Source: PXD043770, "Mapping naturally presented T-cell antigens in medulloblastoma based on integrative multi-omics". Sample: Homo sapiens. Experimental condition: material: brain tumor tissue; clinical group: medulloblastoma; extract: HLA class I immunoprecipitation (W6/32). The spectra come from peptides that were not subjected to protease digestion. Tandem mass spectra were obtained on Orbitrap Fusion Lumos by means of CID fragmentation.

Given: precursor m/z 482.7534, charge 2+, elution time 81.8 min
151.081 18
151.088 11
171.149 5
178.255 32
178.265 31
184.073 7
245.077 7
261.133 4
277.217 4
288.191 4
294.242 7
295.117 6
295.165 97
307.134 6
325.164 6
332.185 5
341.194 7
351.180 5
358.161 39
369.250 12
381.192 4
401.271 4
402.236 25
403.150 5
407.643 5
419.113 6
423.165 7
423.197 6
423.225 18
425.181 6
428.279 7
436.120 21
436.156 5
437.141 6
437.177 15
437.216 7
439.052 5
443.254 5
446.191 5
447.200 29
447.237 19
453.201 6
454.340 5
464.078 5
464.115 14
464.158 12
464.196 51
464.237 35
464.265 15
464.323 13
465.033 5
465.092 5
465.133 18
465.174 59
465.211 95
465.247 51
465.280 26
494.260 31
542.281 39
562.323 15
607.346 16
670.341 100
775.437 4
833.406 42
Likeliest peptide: DEILAQYL
How sure: 0.99
Also possible: none
Modifications: none
Monoisotopic mass: 963.4913 Da
Precursor mass error: +1.0 ppm
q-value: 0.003
Protein: Huntingtin (HTT, P42858)
Location: 2735-2742
Protein's organism: Homo sapiens
Precursor neutral mass: 963.492 Da
Residues whose order the peaks leave open: D1-E2
What each peak is:
151.081 18 ?
151.088 11 ?
171.149 5 ?
178.255 32 ?
178.265 31 ?
184.073 7 ?
245.077 7 b(2)
261.133 4 ?
277.217 4 ?
288.191 4 ?
294.242 7 ?
295.117 6 ?
295.165 97 y(2)
307.134 6 ?
325.164 6 ?
332.185 5 ?
341.194 7 ?
351.180 5 ?
358.161 39 b(3)
369.250 12 ?
381.192 4 ?
401.271 4 ?
402.236 25 ?
403.150 5 ?
407.643 5 ?
419.113 6 ?
423.165 7 ?
423.197 6 ?
423.225 18 y(3)
425.181 6 ?
428.279 7 ?
436.120 21 ?
436.156 5 ?
437.141 6 ?
437.177 15 ?
437.216 7 ?
439.052 5 ?
443.254 5 ?
446.191 5 ?
447.200 29 ?
447.237 19 ?
453.201 6 ?
454.340 5 ?
464.078 5 ?
464.115 14 ?
464.158 12 ?
464.196 51 ?
464.237 35 ?
464.265 15 ?
464.323 13 ?
465.033 5 ?
465.092 5 ?
465.133 18 ?
465.174 59 ?
465.211 95 ?
465.247 51 ?
465.280 26 ?
494.260 31 y(4)
542.281 39 b(5)
562.323 15 ?
607.346 16 y(5)
670.341 100 b(6)
775.437 4 ?
833.406 42 b(7)